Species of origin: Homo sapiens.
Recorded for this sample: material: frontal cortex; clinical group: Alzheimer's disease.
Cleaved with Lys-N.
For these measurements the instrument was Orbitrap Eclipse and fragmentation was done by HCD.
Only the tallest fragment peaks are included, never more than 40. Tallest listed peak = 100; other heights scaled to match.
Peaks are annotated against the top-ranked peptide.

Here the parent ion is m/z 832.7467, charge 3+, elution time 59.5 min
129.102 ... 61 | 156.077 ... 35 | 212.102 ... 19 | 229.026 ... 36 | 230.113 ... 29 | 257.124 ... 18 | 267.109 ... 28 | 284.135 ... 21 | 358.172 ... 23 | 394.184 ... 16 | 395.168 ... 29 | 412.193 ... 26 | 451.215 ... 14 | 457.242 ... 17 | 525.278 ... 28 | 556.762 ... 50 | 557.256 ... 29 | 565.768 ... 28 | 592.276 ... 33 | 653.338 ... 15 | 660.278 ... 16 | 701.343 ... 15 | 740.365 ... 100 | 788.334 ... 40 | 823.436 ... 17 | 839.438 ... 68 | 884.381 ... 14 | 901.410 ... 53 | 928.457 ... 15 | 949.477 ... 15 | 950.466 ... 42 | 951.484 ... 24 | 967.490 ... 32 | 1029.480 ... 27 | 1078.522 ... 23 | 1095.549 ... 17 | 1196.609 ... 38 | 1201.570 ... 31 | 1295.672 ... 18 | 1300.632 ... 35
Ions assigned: y1 +H 156.077 | y2 +Q 284.135 | y3 +Q 412.193 | y4 +I 525.278 | y5 +Q 653.338 | y6 +S 740.365 | y7 +V 839.438 | y8 +Q 967.490 | y9 +Q 1095.549 | y10 +T 1196.609 | y11 +V 1295.672 | b5 660.278 | b6 +Q 788.334 | b7 +L 901.410 | b7++ 451.215 | b8 +Q 1029.480 | b9++ +T 565.768 | b10 +A 1201.570 | b11 +V 1300.632 | b12++ +T 701.343 | y2-NH3 267.109 | y3-H2O 394.184 | y3-NH3 395.168 | y8-H2O 949.477 | y8-NH3 950.466 | y9-NH3 1078.522 | b7-NH3 884.381 | b9-H2O++ 556.762 | b9-NH3++ 557.256 | b10-H2O++ 592.276 | int(QT-H2O) 212.102 | int(QT) 230.113 | int(QQ) 257.124 | int(TQQ) 358.172 | int(VTQQ) 457.242
Top candidate: KC(cam)QNEQLQTAVTQQVSQIQQH
Estimated confidence: 99%
Elemental formula: C102H170N34O37S
Calculated mass: 2495.2187 Da
Error: -0.2 ppm
Matched intensity: 87%
Protein: General vesicular transport factor p115 (USO1, O60763)
Neutral mass: 2495.218 Da